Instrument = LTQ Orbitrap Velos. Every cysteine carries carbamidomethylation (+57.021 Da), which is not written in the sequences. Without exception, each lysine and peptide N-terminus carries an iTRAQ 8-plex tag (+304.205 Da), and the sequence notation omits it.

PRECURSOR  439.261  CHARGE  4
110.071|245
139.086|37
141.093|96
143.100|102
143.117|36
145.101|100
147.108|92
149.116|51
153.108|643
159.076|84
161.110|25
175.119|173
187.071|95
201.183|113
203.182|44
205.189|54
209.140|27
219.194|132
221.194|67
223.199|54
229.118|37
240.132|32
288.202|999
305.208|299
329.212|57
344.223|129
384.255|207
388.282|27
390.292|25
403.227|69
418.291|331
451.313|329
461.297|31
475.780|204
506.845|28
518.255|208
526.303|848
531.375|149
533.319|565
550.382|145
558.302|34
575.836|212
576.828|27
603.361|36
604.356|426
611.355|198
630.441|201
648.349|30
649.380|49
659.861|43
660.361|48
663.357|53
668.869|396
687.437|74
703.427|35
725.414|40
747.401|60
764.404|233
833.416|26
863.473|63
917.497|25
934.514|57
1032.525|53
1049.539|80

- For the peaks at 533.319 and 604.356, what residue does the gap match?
  That is a gap of 71.037, so it matches alanine (A) (residue mass 71.037).

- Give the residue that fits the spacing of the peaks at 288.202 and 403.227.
  The spacing of 115.025 matches aspartate (D), whose residue mass is 115.027.

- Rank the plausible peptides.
  1) IDAVTKDDIR 99%

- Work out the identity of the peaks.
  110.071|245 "?"
139.086|37 "?"
141.093|96 "?"
143.100|102 "?"
143.117|36 "?"
145.101|100 "?"
147.108|92 "?"
149.116|51 "?"
153.108|643 "?"
159.076|84 "internal DA-CO"
161.110|25 "?"
175.119|173 "y1+"
187.071|95 "internal DA"
201.183|113 "?"
203.182|44 "?"
205.189|54 "?"
209.140|27 "?"
219.194|132 "?"
221.194|67 "?"
223.199|54 "?"
229.118|37 "internal DI"
240.132|32 "?"
288.202|999 "y2+"
305.208|299 "intact tag"
329.212|57 "?"
344.223|129 "?"
384.255|207 "?"
388.282|27 "?"
390.292|25 "?"
403.227|69 "y3+"
418.291|331 "b1+"
451.313|329 "?"
461.297|31 "?"
475.780|204 "y5++"
506.845|28 "?"
518.255|208 "y4+"
526.303|848 "y6++"
531.375|149 "?"
533.319|565 "b2+"
550.382|145 "?"
558.302|34 "?"
575.836|212 "y7++"
576.828|27 "?"
603.361|36 "?"
604.356|426 "b3+"
611.355|198 "y8++"
630.441|201 "?"
648.349|30 "?"
649.380|49 "internal TKD"
659.861|43 "y9-H2O++"
660.361|48 "y9-NH3++"
663.357|53 "internal KDD"
668.869|396 "y9++"
687.437|74 "?"
703.427|35 "b4+"
725.414|40 "?"
747.401|60 "?"
764.404|233 "internal TKDD"
833.416|26 "?"
863.473|63 "?"
917.497|25 "?"
934.514|57 "?"
1032.525|53 "?"
1049.539|80 "?"

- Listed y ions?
  y1, y2, y3, y4, y5, y6, y7, y8 and y9.